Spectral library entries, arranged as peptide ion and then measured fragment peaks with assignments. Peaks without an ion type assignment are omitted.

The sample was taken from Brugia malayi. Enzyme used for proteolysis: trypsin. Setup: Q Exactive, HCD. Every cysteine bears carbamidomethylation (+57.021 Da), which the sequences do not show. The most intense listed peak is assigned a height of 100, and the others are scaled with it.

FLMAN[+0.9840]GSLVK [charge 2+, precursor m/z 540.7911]
104.05(7) M immonium
120.08(100) F immonium
127.05(2) internal GS-H2O
129.10(7) y1-H2O
130.09(4) y1-NH3
145.06(2) internal GS
147.11(7) y1
173.06(2) internal N[+0.9840]G
173.13(3) internal SL-CO
185.16(4) internal LV-CO
201.12(3) internal SL
213.16(2) internal LV
217.14(3) internal LM-CO
229.15(3) y2-NH3
233.16(53) a2
240.13(3) internal GSL-H2O
242.08(7) internal N[+0.9840]GS-H2O
245.13(2) internal LM
246.18(5) y2
258.14(1) internal GSL
260.09(5) internal N[+0.9840]GS
261.16(25) b2
359.27(2) y3
373.17(2) internal N[+0.9840]GSL
392.20(1) b3
410.71(2) y8²⁺
446.30(1) y4
503.32(5) y5
618.34(12) y6
689.38(15) y7
820.42(29) y8
933.51(2) y9
Confidence: 99%

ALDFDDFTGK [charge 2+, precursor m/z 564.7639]
120.08(58) F immonium
129.10(21) y1-H2O
130.09(9) y1-NH3
131.08(2) internal TG-CO
147.11(12) y1
157.13(100) a2
159.08(2) internal TG
185.13(25) b2
186.12(5) y2-H2O
187.11(3) y2-NH3
201.12(6) internal LD-CO
203.07(2) internal DD-CO
204.13(19) y2
221.13(2) internal FT-CO
229.12(7) internal LD
231.06(3) internal DD
231.11(3) internal FT-H2O
235.11(41) internal DF-CO
249.12(3) internal FT
263.10(16) internal DF
287.17(2) y3-H2O
300.15(11) b3
305.18(20) y3
306.14(2) internal FTG
346.14(2) internal DFT-H2O
364.15(2) internal DFT
378.13(13) internal DFD
434.24(2) y4-H2O
452.25(10) y4
493.16(5) internal DFDD
567.28(9) y5
682.30(11) y6
829.37(18) y7
926.39(3) y8-H2O
944.40(45) y8
Confidence: 99%